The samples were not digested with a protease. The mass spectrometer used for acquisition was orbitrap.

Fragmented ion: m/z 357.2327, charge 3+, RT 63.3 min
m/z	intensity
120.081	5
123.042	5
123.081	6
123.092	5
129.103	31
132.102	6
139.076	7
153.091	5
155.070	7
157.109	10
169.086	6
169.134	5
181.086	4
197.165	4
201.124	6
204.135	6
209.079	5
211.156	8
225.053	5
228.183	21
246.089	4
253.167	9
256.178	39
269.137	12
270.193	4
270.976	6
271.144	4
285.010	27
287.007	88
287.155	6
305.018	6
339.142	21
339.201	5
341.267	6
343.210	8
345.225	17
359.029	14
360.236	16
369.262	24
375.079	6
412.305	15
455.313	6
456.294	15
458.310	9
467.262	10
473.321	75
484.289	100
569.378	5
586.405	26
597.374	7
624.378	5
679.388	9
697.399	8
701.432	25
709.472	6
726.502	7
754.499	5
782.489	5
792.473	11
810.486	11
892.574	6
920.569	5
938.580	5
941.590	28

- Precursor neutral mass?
  The value is 1068.676 Da, the product of (m/z − 1.00728) and 3.

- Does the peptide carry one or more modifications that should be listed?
  None.

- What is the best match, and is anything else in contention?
  RVIDILRGK (confidence 0.99)

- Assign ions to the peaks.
  b4 (484.289), y4 (473.321), b2 (256.178), y1-H2O (129.103), y5 (586.405), y6 (701.432), b3 (369.262), a2 (228.183), y3 (360.236), y4-NH3 (456.294), b4-NH3 (467.262), y3-NH3 (343.210), b5 (597.374), y2 (204.135), a3 (341.267), y4-H2O (455.313), b2-NH3^2+ (120.081), y5-NH3 (569.378), internal LR (270.193)

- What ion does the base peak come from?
  The ion observed at m/z 484.289 is b4. It represents the first 4 residues (RVID), charge 1+.

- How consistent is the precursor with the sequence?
  The m/z calculates to 357.2329, so the error is -0.5 ppm.

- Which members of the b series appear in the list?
  b2, b3, b4 and b5.